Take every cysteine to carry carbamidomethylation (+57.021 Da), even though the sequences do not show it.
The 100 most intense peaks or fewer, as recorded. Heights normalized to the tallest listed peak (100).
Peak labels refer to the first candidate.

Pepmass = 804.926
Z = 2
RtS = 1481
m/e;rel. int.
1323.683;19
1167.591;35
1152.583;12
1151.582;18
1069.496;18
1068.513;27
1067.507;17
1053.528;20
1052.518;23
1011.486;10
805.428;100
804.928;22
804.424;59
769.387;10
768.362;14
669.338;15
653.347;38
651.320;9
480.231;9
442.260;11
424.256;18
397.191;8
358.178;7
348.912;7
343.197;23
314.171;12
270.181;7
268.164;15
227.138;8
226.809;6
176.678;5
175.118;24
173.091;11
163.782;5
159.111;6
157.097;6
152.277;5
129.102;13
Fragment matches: 175.118 y1, 669.338 y5, 1011.486 y8, 1068.513 y9, 1167.591 y10, 1323.683 y12, 173.091 b2, 343.197 b4, 442.260 b5, 268.164 b3-H2O, 424.256 b5-H2O, 804.928 prec^2, 129.102 int. GV-CO, 157.097 int. GV, 270.181 int. IGV
Plausible peptides: {"ATIGVVGNLDH[Oxidation]QNVR": 0.45, "something unlisted": 0.55}

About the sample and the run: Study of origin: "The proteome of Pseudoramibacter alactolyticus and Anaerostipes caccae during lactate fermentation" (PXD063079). The study's record names Anaerostipes caccae and Pseudoramibacter alactolyticus. Protease: trypsin. The measurements used Q Exactive as the mass spectrometer and HCD for fragmentation.